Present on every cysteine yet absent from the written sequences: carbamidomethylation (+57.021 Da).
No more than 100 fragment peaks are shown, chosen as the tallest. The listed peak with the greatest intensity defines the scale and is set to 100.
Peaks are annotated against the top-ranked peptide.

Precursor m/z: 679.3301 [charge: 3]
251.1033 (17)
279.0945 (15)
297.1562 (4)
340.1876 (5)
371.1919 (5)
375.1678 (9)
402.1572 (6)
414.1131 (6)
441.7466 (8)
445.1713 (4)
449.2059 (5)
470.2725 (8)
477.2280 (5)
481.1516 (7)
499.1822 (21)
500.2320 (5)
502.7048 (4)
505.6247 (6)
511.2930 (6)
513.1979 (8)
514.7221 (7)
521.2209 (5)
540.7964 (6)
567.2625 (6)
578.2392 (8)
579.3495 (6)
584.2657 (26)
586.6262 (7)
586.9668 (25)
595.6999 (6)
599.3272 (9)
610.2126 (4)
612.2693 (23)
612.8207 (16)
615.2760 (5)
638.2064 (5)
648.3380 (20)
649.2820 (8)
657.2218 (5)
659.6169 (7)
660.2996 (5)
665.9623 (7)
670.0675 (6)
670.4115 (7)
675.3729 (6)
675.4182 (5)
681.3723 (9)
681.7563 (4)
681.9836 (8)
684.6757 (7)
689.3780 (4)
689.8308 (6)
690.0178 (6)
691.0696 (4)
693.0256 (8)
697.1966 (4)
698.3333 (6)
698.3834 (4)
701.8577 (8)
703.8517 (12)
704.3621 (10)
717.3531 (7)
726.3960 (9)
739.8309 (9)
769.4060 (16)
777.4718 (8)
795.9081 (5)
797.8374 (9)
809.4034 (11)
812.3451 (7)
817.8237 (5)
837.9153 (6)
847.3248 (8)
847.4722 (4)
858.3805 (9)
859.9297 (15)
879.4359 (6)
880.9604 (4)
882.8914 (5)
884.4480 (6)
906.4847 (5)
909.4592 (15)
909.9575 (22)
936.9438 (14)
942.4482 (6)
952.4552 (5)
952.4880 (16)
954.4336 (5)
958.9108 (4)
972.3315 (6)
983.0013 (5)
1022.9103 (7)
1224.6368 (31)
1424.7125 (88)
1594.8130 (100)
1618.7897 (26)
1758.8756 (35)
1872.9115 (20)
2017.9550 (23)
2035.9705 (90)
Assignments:
- 500.2320: y5
- 726.3960: y7 +LI
- 952.4880: y9 +PE
- 540.7964: y10 2+ +K
- 1224.6368: y12 +GS
- 612.8207: y12 2+
- 648.3380: y13 2+ +A
- 1424.7125: y14 +E
- 769.4060: y15 2+ +L
- 1594.8130: y16 +G
- 879.4359: y17 2+ +Y
- 1872.9115: y18 +D
- 936.9438: y18 2+
- 279.0945: b2 +YD
- 499.1822: b4 +YG
- 612.2693: b5 +L
- 812.3451: b7 +EA
- 703.8517: y14-H2O 2+
- 251.1033: a2
- 584.2657: a5
- 2035.9705: prec
- 340.1876: internal PEL
- 371.1919: internal GLEA
Likeliest peptide: YDYGLEAGSKPELIAAMAH (very strong, 99%)
Mods: none
Cleavages seen: 11 of 18
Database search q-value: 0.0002
Source protein: Biosynthetic arginine decarboxylase (speA, B2UM33)
Position in protein: 131-149
Organism: Akkermansia muciniphila
Termini: one end was not made by the enzyme
Residues the ladder does not order: G8-S9, P11-E12, A15-H19

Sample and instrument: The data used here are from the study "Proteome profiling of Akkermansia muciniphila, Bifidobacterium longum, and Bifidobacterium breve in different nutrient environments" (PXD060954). The sample originates from Akkermansia muciniphila ATCC BAA-835. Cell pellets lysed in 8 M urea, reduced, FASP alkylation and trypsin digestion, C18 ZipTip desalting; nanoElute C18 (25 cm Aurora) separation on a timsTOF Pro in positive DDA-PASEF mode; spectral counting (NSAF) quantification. The sample: strain: ATCC BAA-835; treatment: monoculture; medium: BHI base medium; material: cell pellet; time: 24 h. Proteins were digested with trypsin. The instrument used was timsTOF Pro.